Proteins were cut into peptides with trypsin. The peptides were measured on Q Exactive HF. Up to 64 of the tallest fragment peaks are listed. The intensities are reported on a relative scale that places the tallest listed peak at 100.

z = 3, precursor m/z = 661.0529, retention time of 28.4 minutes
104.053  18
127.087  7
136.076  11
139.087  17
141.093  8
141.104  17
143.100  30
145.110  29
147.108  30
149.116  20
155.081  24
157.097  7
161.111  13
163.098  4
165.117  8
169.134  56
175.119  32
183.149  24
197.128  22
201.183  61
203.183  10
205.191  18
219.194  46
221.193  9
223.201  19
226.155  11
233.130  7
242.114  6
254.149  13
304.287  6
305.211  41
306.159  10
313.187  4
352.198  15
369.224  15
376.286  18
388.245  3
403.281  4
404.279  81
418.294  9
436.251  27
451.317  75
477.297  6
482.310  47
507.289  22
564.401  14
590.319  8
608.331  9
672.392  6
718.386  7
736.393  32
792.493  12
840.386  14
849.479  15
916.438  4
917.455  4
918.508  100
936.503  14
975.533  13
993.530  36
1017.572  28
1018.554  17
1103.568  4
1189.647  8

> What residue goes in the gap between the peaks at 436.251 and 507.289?
The residue matching the gap of 71.038 is alanine (A), residue mass 71.037.

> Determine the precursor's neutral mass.
Computed: 1980.137 Da. Method: (m/z − 1.00728) × 3.

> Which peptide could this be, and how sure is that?
[iTRAQ8plex]-MATQLSGPVMPIK[iTRAQ8plex] (confidence 99%)

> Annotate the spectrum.
104.053 immonium M | 242.114 internal SGP | 254.149 internal GPV | 305.211 intact tag | 436.251 b1 | 451.317 y1 | 507.289 b2 | 564.401 y2 | 590.319 b3-H2O | 608.331 b3 | 718.386 b4-H2O | 736.393 b4 | 792.493 y4 | 849.479 b5 | 936.503 b6 | 993.530 b7 | 1189.647 b9

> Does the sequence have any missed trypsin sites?
It has none.

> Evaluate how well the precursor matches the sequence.
Calculated m/z 661.0527 implies an error of +0.4 ppm.

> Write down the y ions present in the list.
y1, y2 and y4.

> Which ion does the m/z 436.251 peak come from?
m/z 436.251, ion b1, the first residue (M), charge 1+.